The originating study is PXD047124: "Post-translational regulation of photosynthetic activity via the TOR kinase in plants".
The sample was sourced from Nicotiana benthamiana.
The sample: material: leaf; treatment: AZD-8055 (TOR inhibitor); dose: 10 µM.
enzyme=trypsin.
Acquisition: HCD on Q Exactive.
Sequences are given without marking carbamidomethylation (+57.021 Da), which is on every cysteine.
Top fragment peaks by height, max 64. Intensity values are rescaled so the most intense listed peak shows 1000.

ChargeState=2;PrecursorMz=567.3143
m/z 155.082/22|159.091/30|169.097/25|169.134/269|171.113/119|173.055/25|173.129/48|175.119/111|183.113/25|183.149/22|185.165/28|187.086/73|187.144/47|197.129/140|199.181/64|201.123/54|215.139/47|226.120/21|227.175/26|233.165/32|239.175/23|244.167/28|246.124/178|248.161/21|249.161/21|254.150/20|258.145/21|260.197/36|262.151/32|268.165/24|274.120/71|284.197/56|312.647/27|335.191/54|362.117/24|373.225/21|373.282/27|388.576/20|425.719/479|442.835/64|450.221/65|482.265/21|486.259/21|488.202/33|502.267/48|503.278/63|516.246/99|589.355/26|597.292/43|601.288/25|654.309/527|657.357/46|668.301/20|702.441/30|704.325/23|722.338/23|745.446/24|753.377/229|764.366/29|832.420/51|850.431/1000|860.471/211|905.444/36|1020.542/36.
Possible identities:
* LGIPVGFDSTK (very strong)
Modified residues: none
Order taken from the database: T10-K11
Peak annotations: 248.161 y2, 335.191 y3, 450.221 y4, 597.292 y5, 654.309 y6, 753.377 y7, 850.431 y8, 425.719 y8^2+, 482.265 y9^2+, 1020.542 y10, 171.113 b2, 284.197 b3, 832.420 y8-H2O, 169.134 internal-PV-CO, 197.129 internal-PV, 254.150 internal-PVG, 268.165 internal-GIP, 516.246 internal-PVGFD